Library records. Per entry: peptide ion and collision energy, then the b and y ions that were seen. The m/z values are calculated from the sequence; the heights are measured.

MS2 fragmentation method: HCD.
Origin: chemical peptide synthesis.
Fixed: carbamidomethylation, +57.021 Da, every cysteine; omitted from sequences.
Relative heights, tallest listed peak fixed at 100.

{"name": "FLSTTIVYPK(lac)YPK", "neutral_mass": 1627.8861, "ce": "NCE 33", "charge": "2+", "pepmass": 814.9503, "peak_mz": [147.113, 244.166, 261.160, 348.192, 407.229, 550.287, 607.345, 704.398, 867.461, 966.529, 1079.614, 1180.661, 1281.709, 1368.741], "abundance": [9, 21, 42, 9, 27, 1, 7, 100, 51, 51, 26, 17, 8, 19], "ann": ["y1", "y2", "b2", "b3", "y3", "b5", "y4", "y5", "y6", "y7", "y8", "y9", "y10", "y11"]}

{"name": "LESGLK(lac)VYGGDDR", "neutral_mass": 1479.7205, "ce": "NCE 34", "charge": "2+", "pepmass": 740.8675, "peak_mz": [175.119, 243.134, 290.146, 330.166, 387.187, 405.173, 462.194, 491.235, 500.271, 519.216, 547.777, 682.279, 700.388, 781.348, 799.456, 981.464, 1019.541, 1094.548, 1151.569, 1238.601, 1367.644], "abundance": [40, 28, 42, 5, 7, 2, 6, 4, 3, 37, 2, 91, 3, 79, 2, 68, 100, 13, 24, 58, 6], "ann": ["y1", "b2", "y2", "b3", "b4", "y3", "y4", "y8++", "b5", "y5", "y9++", "y6", "b6", "y7", "b7", "y8", "b9", "y9", "y10", "y11", "y12"]}

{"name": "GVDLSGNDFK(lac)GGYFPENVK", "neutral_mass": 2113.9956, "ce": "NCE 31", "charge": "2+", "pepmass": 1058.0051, "peak_mz": [147.113, 157.097, 246.181, 272.124, 360.224, 385.208, 472.240, 489.267, 529.262, 586.320, 643.305, 733.388, 758.332, 822.389, 878.397, 896.451, 905.400, 922.447, 953.473, 1010.494, 1105.516, 1162.537, 1210.610, 1219.559, 1357.679, 1382.622, 1472.706, 1529.691, 1586.749, 1643.770, 1730.802, 1869.829], "abundance": [15, 14, 8, 37, 9, 3, 20, 8, 1, 100, 1, 32, 4, 1, 1, 7, 4, 4, 14, 50, 3, 2, 19, 1, 15, 3, 2, 1, 4, 9, 8, 1], "ann": ["y1", "b2", "y2", "b3", "y3", "b4", "b5", "y4", "b6", "y5", "b7", "y6", "b8", "y14++", "b16++", "y7", "b9", "y16++", "y8", "y9", "b10", "b11", "y10", "b12", "y11", "b13", "y12", "b14", "y13", "y14", "y15", "b17"]}

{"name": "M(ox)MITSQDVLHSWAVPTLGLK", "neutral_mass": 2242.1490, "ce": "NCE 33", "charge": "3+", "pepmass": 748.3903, "peak_mz": [147.113, 159.113, 260.197, 279.083, 317.218, 392.167, 430.302, 604.843, 628.403, 727.471, 798.508, 832.462, 875.978, 926.502, 983.044, 984.588, 1071.620, 1208.679, 1321.763], "abundance": [42, 8, 12, 87, 33, 17, 12, 23, 100, 12, 19, 7, 14, 31, 18, 19, 36, 37, 7], "ann": ["y1", "y3++", "y2", "b2", "y3", "b3", "y4", "y11++", "y6", "y7", "y8", "y15++", "y16++", "y17++", "y18++", "y9", "y10", "y11", "y12"]}

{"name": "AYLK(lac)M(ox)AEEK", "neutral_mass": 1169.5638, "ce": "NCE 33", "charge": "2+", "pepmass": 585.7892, "peak_mz": [147.113, 235.108, 276.155, 348.192, 405.198, 412.197, 468.739, 476.235, 548.308, 550.271, 623.271, 695.343, 766.380, 823.387, 936.471, 1099.534], "abundance": [30, 86, 38, 6, 7, 11, 33, 31, 3, 12, 73, 2, 5, 97, 100, 3], "ann": ["y1", "b2", "y2", "b3", "y3", "y6++", "y7++", "y4", "b4", "y8++", "y5", "b5", "b6", "y6", "y7", "y8"]}

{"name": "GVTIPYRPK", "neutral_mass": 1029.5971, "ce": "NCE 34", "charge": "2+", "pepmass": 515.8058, "peak_mz": [147.113, 157.097, 244.166, 258.145, 330.695, 371.229, 387.237, 400.267, 563.330, 631.345, 660.383, 773.467, 787.446, 874.515], "abundance": [2, 11, 3, 31, 16, 3, 1, 1, 5, 1, 100, 8, 1, 14], "ann": ["y1", "b2", "y2", "b3", "y5++", "b4", "y6++", "y3", "y4", "b6", "y5", "y6", "b7", "y7"]}

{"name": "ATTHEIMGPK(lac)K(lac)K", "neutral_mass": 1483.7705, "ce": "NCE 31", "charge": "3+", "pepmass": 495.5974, "peak_mz": [147.113, 173.092, 274.176, 322.703, 327.166, 347.229, 351.213, 411.199, 416.733, 540.241, 547.345, 606.326, 644.398, 653.325, 656.850, 669.840, 701.419, 707.374, 784.366, 832.460, 841.387, 945.544, 1074.586, 1211.645], "abundance": [100, 9, 3, 53, 1, 36, 45, 11, 7, 55, 35, 6, 52, 51, 8, 1, 98, 1, 5, 14, 7, 6, 2, 1], "ann": ["y1", "b2", "y3++", "y4++", "b6++", "y2", "y5++", "b4", "y6++", "b5", "y3", "y9++", "y4", "b6", "y10++", "b11++", "y5", "y11++", "b7", "y6", "b8", "y7", "y8", "y9"]}

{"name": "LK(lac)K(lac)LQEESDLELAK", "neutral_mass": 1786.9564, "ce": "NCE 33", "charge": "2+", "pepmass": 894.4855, "peak_mz": [147.113, 218.150, 314.207, 331.234, 460.277, 514.324, 573.361, 627.408, 688.388, 755.466, 775.420, 837.943, 884.509, 904.462, 1033.505, 1161.563, 1215.610, 1274.647, 1457.737, 1474.764], "abundance": [17, 31, 100, 44, 21, 97, 25, 7, 9, 3, 20, 2, 2, 21, 30, 32, 3, 58, 3, 42], "ann": ["y1", "y2", "b2", "y3", "y4", "b3", "y5", "b4", "y6", "b5", "y7", "y13++", "b6", "y8", "y9", "y10", "b9", "y11", "b11", "y12"]}

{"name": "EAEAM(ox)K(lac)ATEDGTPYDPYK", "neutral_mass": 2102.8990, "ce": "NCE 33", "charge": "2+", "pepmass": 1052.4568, "peak_mz": [147.113, 201.087, 310.176, 330.130, 401.167, 407.229, 522.256, 548.202, 685.319, 782.372, 940.441, 1055.468, 1184.511, 1285.558, 1356.595, 1556.712], "abundance": [14, 22, 18, 10, 6, 100, 20, 6, 8, 69, 22, 16, 14, 29, 31, 10], "ann": ["y1", "b2", "y2", "b3", "b4", "y3", "y4", "b5", "y5", "y6", "y8", "y9", "y10", "y11", "y12", "y13"]}

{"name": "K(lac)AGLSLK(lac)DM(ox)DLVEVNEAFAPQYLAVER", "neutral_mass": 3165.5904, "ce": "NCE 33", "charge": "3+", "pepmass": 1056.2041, "peak_mz": [175.119, 272.160, 294.179, 304.162, 329.182, 403.230, 442.266, 474.267, 488.267, 529.298, 587.351, 610.297, 642.382, 666.839, 716.374, 750.414, 780.895, 842.498, 878.473, 951.972, 957.525, 975.526, 1046.563, 1104.561, 1193.631, 1219.588, 1264.668, 1332.672, 1393.711, 1431.740, 1507.754, 1560.783, 1606.822], "abundance": [13, 5, 3, 6, 15, 5, 9, 12, 11, 4, 6, 9, 7, 10, 3, 13, 4, 11, 3, 4, 7, 100, 47, 3, 46, 20, 23, 12, 9, 6, 14, 6, 4], "ann": ["y1", "b2", "y5++", "y2", "b3", "y3", "b4", "y4", "y8++", "b5", "y5", "b10++", "b6", "b11++", "b12++", "y6", "b13++", "b7", "y7", "b16++", "b8", "y8", "y9", "b9", "y10", "b10", "y11", "b11", "y12", "b12", "y13", "b13", "y14"]}